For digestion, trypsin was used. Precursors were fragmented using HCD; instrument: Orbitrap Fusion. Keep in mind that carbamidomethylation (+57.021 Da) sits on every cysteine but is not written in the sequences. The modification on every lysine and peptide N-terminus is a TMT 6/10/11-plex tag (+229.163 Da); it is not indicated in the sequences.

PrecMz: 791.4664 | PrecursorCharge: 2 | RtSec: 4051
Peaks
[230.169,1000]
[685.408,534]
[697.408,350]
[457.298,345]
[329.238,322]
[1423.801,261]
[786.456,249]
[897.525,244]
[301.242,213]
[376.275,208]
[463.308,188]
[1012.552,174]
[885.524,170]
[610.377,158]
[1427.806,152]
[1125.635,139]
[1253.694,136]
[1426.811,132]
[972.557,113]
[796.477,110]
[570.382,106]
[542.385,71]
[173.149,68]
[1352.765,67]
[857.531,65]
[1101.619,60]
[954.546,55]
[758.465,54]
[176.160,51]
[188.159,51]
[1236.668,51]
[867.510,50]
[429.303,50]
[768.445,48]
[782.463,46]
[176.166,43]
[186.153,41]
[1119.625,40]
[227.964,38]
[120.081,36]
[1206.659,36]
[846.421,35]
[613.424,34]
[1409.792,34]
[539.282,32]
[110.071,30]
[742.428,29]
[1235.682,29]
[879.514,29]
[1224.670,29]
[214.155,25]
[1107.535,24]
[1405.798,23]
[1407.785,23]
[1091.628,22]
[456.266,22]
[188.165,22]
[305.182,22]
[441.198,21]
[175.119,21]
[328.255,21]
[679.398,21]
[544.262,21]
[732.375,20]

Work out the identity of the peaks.
376.28: y(1) +K, 463.31: y(2) +S, 610.38: y(3) +F, 697.41: y(4) +S, 796.48: y(5) +V, 897.53: y(6) +T, 1012.55: y(7) +D, 1125.64: y(8) +L, 1253.69: y(9) +Q, 329.24: b(1) +V, 457.30: b(2) +Q, 570.38: b(3) +L, 685.41: b(4) +D, 786.46: b(5) +T, 885.52: b(6) +V, 972.56: b(7) +S, 1119.63: b(8) +F, 1206.66: b(9) +S, 679.40: y(4)-H2O, 879.51: y(6)-H2O, 1235.68: y(9)-H2O, 1236.67: y(9)-NH3, 768.45: b(5)-H2O, 867.51: b(6)-H2O, 954.55: b(7)-H2O, 1101.62: b(8)-H2O, 301.24: a(1), 429.30: a(2), 542.39: a(3), 758.47: a(5), 857.53: a(6), 1091.63: a(8), 782.46: precursor-H2O²⁺, 120.08: immonium F, 230.17: tag ion

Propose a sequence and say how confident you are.
VQLDTVSFSK
Confidence: 99%

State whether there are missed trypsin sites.
None present.

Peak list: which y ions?
y1, y2, y3, y4, y5, y6, y7, y8 and y9.

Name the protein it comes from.
Paramyosin, long form (Prm, P35415), residues 225 to 234.